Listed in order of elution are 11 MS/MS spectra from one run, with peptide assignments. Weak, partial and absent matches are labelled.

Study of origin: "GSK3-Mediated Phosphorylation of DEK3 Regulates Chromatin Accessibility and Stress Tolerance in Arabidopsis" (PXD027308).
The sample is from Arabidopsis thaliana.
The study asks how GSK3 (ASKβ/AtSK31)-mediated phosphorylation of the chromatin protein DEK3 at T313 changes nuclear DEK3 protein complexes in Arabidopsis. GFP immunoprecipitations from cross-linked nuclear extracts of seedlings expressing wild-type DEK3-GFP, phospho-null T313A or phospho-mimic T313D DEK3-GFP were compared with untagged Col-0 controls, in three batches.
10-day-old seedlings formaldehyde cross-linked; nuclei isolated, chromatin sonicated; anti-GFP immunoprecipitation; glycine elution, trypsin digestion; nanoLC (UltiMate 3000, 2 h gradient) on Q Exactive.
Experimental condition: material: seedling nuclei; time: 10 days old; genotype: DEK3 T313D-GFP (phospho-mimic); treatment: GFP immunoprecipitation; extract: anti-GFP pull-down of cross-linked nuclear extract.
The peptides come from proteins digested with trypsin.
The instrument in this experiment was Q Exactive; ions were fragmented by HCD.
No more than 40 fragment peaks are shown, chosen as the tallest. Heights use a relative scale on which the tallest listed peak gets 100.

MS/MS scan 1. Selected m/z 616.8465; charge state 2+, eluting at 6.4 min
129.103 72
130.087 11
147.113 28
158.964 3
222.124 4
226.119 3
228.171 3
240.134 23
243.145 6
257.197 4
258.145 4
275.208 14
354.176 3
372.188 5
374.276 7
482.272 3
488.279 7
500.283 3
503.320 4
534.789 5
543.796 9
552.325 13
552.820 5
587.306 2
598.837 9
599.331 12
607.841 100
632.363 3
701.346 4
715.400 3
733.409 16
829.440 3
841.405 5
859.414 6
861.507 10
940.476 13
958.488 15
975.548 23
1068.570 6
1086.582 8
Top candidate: EKNKTEEVKK [99%]
Bonds covered: 9 of 9
Neutral mass: 1231.678 Da
Peak identities:
129.103 72 y1-H2O
130.087 11 y1-NH3
147.113 28 y1
158.964 3 unknown
222.124 4 unknown
226.119 3 unknown
228.171 3 VK internal
240.134 23 b2-H2O
243.145 6 KN internal
257.197 4 y2-H2O
258.145 4 b2
275.208 14 y2
354.176 3 b3-H2O
372.188 5 b3
374.276 7 y3
482.272 3 b4-H2O
488.279 7 y8^2+
500.283 3 b4
503.320 4 y4
534.789 5 b9-H2O^2+
543.796 9 b9^2+
552.325 13 y9^2+
552.820 5 unknown
587.306 2 unknown
598.837 9 unknown
599.331 12 unknown
607.841 100 precursor-H2O^2+
632.363 3 y5
701.346 4 unknown
715.400 3 y6-H2O
733.409 16 y6
829.440 3 unknown
841.405 5 b7-H2O
859.414 6 b7
861.507 10 y7
940.476 13 b8-H2O
958.488 15 b8
975.548 23 y8
1068.570 6 b9-H2O
1086.582 8 b9

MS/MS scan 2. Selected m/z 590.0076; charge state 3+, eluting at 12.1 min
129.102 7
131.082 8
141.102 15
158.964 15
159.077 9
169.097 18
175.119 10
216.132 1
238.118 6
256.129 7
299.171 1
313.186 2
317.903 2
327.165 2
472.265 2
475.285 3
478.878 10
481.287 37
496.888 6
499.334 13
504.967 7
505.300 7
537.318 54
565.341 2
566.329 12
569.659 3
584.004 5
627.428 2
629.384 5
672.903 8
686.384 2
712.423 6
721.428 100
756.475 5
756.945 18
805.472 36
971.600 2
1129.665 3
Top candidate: ASPAPSKSASKEKPVKR [99%]
Bonds covered: 12 of 16
Neutral mass: 1767.001 Da
Peak identities:
129.102 7 unknown
131.082 8 a2
141.102 15 PA-CO internal
158.964 15 unknown
159.077 9 b2
169.097 18 PA internal
175.119 10 y1
216.132 1 SK internal
238.118 6 b3-H2O
256.129 7 b3
299.171 1 a4
313.186 2 PSK internal
317.903 2 unknown
327.165 2 b4
472.265 2 unknown
475.285 3 unknown
478.878 10 unknown
481.287 37 unknown
496.888 6 unknown
499.334 13 y4
504.967 7 y14^3+
505.300 7 y14^3+ M+1
537.318 54 y15^3+
565.341 2 y10^2+
566.329 12 y16^3+
569.659 3 unknown
584.004 5 precursor-H2O^3+
627.428 2 y5
629.384 5 y11^2+
672.903 8 y12^2+
686.384 2 unknown
712.423 6 y13-H2O^2+
721.428 100 y13^2+
756.475 5 y6
756.945 18 y14^2+
805.472 36 y15^2+
971.600 2 y8
1129.665 3 y10

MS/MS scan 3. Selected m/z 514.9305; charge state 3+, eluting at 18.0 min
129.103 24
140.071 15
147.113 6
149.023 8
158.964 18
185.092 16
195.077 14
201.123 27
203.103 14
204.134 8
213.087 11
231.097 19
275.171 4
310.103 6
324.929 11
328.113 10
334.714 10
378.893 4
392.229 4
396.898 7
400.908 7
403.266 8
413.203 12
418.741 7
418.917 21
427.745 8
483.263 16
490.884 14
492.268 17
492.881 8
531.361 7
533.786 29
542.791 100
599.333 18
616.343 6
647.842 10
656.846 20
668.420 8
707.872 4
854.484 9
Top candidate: ETDITEADHKKAGK [99%]
Bonds covered: 12 of 13
Neutral mass: 1541.770 Da
Peak identities:
129.103 24 y1-H2O
140.071 15 unknown
147.113 6 y1
149.023 8 unknown
158.964 18 unknown
185.092 16 unknown
195.077 14 unknown
201.123 27 unknown
203.103 14 a2
204.134 8 y2
213.087 11 b2-H2O
231.097 19 b2
275.171 4 y3
310.103 6 unknown
324.929 11 unknown
328.113 10 b3-H2O
334.714 10 y6^2+
378.893 4 unknown
392.229 4 y7^2+
396.898 7 unknown
400.908 7 unknown
403.266 8 y4
413.203 12 unknown
418.741 7 y8-H2O^2+
418.917 21 unknown
427.745 8 y8^2+
483.263 16 y9-H2O^2+
490.884 14 unknown
492.268 17 y9^2+
492.881 8 unknown
531.361 7 y5
533.786 29 y10-H2O^2+
542.791 100 y10^2+
599.333 18 y11^2+
616.343 6 unknown
647.842 10 y12-H2O^2+
656.846 20 y12^2+
668.420 8 y6
707.872 4 unknown
854.484 9 y8

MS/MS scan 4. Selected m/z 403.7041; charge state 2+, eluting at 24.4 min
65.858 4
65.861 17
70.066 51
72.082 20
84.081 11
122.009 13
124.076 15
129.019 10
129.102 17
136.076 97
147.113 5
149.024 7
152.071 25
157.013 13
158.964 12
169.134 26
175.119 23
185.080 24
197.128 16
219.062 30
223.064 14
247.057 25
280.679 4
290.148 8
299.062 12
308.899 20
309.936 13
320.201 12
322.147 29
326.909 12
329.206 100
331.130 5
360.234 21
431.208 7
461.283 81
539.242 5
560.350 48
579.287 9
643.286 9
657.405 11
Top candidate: C[+45.9877]PVTGKR [90%]
Neutral mass: 805.394 Da
Peak identities:
65.858 4 unknown
65.861 17 unknown
70.066 51 Imm-P
72.082 20 Imm-V
84.081 11 Imm-K-NH3
122.009 13 a1
124.076 15 unknown
129.019 10 unknown
129.102 17 unknown
136.076 97 unknown
147.113 5 unknown
149.024 7 unknown
152.071 25 unknown
157.013 13 unknown
158.964 12 unknown
169.134 26 PV-CO internal
175.119 23 y1
185.080 24 unknown
197.128 16 PV internal
219.062 30 a2
223.064 14 unknown
247.057 25 b2
280.679 4 y5^2+
290.148 8 unknown
299.062 12 unknown
308.899 20 unknown
309.936 13 unknown
320.201 12 y6-H2O^2+
322.147 29 unknown
326.909 12 unknown
329.206 100 y6^2+
331.130 5 unknown
360.234 21 y3
431.208 7 unknown
461.283 81 y4
539.242 5 unknown
560.350 48 y5
579.287 9 unknown
643.286 9 unknown
657.405 11 y6

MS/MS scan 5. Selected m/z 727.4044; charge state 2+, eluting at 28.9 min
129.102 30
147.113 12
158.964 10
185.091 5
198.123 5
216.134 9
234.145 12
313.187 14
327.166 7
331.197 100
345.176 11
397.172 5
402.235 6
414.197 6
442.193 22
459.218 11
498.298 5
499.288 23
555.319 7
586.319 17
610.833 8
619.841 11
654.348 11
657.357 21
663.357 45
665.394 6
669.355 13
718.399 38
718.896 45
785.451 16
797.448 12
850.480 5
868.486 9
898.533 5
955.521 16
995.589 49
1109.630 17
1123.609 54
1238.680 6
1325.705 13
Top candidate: KSENPIKASPAPSK [99%]
Bonds covered: 13 of 13
Neutral mass: 1452.794 Da
Peak identities:
129.102 30 y1-H2O
147.113 12 y1
158.964 10 unknown
185.091 5 SP internal
198.123 5 b2-H2O
216.134 9 b2
234.145 12 y2
313.187 14 y3-H2O
327.166 7 b3-H2O
331.197 100 y3
345.176 11 b3
397.172 5 unknown
402.235 6 y4
414.197 6 unknown
442.193 22 b4-NH3
459.218 11 b4
498.298 5 y10^2+
499.288 23 y5
555.319 7 y11^2+
586.319 17 y6
610.833 8 b12^2+
619.841 11 y12^2+
654.348 11 b13^2+
657.357 21 y7
663.357 45 y13^2+
665.394 6 unknown
669.355 13 b6
718.399 38 precursor-H2O^2+
718.896 45 precursor-NH3^2+
785.451 16 y8
797.448 12 b7
850.480 5 b8-H2O
868.486 9 b8
898.533 5 y9
955.521 16 b9
995.589 49 y10
1109.630 17 y11
1123.609 54 b11
1238.680 6 y12
1325.705 13 y13

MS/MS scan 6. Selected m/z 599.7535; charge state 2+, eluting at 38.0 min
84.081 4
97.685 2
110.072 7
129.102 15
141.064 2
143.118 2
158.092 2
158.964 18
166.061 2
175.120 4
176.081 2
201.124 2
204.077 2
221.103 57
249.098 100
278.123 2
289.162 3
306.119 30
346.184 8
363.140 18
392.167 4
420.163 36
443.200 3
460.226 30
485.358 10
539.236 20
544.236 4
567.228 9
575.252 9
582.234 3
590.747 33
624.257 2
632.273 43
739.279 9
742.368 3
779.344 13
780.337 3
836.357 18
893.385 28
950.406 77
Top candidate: no reliable match
Neutral mass: 1197.492 Da

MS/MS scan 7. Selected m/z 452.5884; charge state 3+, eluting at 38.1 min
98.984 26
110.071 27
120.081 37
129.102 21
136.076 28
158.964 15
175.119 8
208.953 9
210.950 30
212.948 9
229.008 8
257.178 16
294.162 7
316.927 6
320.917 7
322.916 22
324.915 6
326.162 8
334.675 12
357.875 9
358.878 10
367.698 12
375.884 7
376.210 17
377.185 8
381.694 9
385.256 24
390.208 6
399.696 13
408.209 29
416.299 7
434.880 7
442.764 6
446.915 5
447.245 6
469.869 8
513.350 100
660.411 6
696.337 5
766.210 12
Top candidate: KKEM[Oxidation]YFPIRK [90%]
Bonds covered: 4 of 9
Neutral mass: 1354.743 Da
Peak identities:
98.984 26 unknown
110.071 27 unknown
120.081 37 Imm-F
129.102 21 b2^2+
136.076 28 Imm-Y
158.964 15 unknown
175.119 8 unknown
208.953 9 unknown
210.950 30 unknown
212.948 9 unknown
229.008 8 unknown
257.178 16 y4^2+
294.162 7 unknown
316.927 6 unknown
320.917 7 unknown
322.916 22 unknown
324.915 6 unknown
326.162 8 unknown
334.675 12 unknown
357.875 9 unknown
358.878 10 unknown
367.698 12 unknown
375.884 7 unknown
376.210 17 unknown
377.185 8 unknown
381.694 9 unknown
385.256 24 unknown
390.208 6 unknown
399.696 13 unknown
408.209 29 unknown
416.299 7 y3
434.880 7 unknown
442.764 6 unknown
446.915 5 precursor-NH3^3+
447.245 6 unknown
469.869 8 unknown
513.350 100 y4
660.411 6 unknown
696.337 5 b5
766.210 12 unknown

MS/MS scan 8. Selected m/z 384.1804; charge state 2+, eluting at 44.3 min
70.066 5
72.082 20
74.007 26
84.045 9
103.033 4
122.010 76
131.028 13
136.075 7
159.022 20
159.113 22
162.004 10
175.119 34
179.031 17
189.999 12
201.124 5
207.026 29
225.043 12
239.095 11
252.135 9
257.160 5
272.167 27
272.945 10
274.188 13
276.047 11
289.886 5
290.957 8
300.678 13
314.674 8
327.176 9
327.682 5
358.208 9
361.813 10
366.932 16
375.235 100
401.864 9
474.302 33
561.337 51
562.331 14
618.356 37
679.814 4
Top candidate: C[+45.9877]GSVTVR [90%]
Neutral mass: 766.346 Da
Peak identities:
70.066 5 unknown
72.082 20 Imm-V
74.007 26 unknown
84.045 9 unknown
103.033 4 unknown
122.010 76 a1
131.028 13 unknown
136.075 7 unknown
159.022 20 unknown
159.113 22 unknown
162.004 10 unknown
175.119 34 y1
179.031 17 a2
189.999 12 unknown
201.124 5 VT internal
207.026 29 b2
225.043 12 unknown
239.095 11 unknown
252.135 9 unknown
257.160 5 y2-NH3
272.167 27 y5-H2O^2+
272.945 10 unknown
274.188 13 y2
276.047 11 b3-H2O
289.886 5 unknown
290.957 8 unknown
300.678 13 y6-H2O^2+
314.674 8 unknown
327.176 9 unknown
327.682 5 unknown
358.208 9 y3-NH3
361.813 10 unknown
366.932 16 unknown
375.235 100 y3
401.864 9 unknown
474.302 33 y4
561.337 51 y5
562.331 14 unknown
618.356 37 y6
679.814 4 unknown

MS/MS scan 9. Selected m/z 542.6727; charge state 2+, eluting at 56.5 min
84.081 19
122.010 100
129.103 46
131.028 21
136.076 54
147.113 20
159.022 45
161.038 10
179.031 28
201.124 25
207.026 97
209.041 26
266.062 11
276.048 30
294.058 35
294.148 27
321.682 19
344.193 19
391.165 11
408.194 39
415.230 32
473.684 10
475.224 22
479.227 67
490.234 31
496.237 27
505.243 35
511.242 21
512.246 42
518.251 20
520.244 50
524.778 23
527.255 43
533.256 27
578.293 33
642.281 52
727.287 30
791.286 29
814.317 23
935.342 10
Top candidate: C[+45.9877]GSC[+45.9877]YANM[+15.9949]K [90%]
Neutral mass: 1083.331 Da
Peak identities:
84.081 19 Imm-K-NH3
122.010 100 a1
129.103 46 y1-H2O
131.028 21 unknown
136.076 54 Imm-Y
147.113 20 y1
159.022 45 unknown
161.038 10 unknown
179.031 28 a2
201.124 25 unknown
207.026 97 b2
209.041 26 unknown
266.062 11 a3
276.048 30 b3-H2O
294.058 35 b3
294.148 27 y2
321.682 19 unknown
344.193 19 y3-CH4SO
391.165 11 y3-NH3
408.194 39 y3
415.230 32 y4-CH4SO
473.684 10 unknown
475.224 22 unknown
479.227 67 y4
490.234 31 unknown
496.237 27 unknown
505.243 35 unknown
511.242 21 unknown
512.246 42 unknown
518.251 20 unknown
520.244 50 unknown
524.778 23 unknown
527.255 43 unknown
533.256 27 unknown
578.293 33 y5-CH4SO
642.281 52 unknown
727.287 30 y6-CH4SO
791.286 29 y6
814.317 23 y7-CH4SO
935.342 10 y8

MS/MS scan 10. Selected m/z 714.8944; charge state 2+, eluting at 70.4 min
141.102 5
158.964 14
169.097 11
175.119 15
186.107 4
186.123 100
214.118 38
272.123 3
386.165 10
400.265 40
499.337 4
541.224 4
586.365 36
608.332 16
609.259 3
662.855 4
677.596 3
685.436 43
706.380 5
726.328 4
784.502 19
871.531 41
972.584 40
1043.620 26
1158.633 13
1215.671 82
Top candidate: NVGDATSVVSVPKR [99%]
Bonds covered: 11 of 13
Neutral mass: 1427.774 Da
Peak identities:
141.102 5 unknown
158.964 14 unknown
169.097 11 unknown
175.119 15 y1
186.107 4 unknown
186.123 100 a2
214.118 38 b2
272.123 3 VGD internal
386.165 10 b4
400.265 40 y3
499.337 4 y4
541.224 4 b6-NH3
586.365 36 y5
608.332 16 y12^2+
609.259 3 unknown
662.855 4 unknown
677.596 3 unknown
685.436 43 y6
706.380 5 precursor-NH3^2+
726.328 4 b8-H2O
784.502 19 y7
871.531 41 y8
972.584 40 y9
1043.620 26 y10
1158.633 13 y11
1215.671 82 y12

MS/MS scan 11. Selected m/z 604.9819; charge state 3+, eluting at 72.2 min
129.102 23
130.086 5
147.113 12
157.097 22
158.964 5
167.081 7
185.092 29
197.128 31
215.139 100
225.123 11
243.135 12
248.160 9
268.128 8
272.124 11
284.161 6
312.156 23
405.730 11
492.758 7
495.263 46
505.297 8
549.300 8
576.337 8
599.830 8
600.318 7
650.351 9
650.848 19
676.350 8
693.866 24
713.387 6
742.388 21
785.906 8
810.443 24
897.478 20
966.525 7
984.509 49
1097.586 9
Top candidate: EISPSTTLSSPHAASVTK [99%]
Bonds covered: 14 of 17
Neutral mass: 1811.924 Da
Peak identities:
129.102 23 y1-H2O
130.086 5 y1-NH3
147.113 12 y1
157.097 22 SP-CO internal
158.964 5 unknown
167.081 7 SP-H2O internal
185.092 29 SP internal
197.128 31 unknown
215.139 100 a2
225.123 11 b2-H2O
243.135 12 b2
248.160 9 y2
268.128 8 unknown
272.124 11 SPS internal
284.161 6 unknown
312.156 23 b3-H2O
405.730 11 y8^2+
492.758 7 y10^2+
495.263 46 y15^3+
505.297 8 y5
549.300 8 y11^2+
576.337 8 y6
599.830 8 y12^2+
600.318 7 unknown
650.351 9 y13^2+
650.848 19 unknown
676.350 8 unknown
693.866 24 y14^2+
713.387 6 y7
742.388 21 y15^2+
785.906 8 y16^2+
810.443 24 y8
897.478 20 y9
966.525 7 unknown
984.509 49 y10
1097.586 9 y11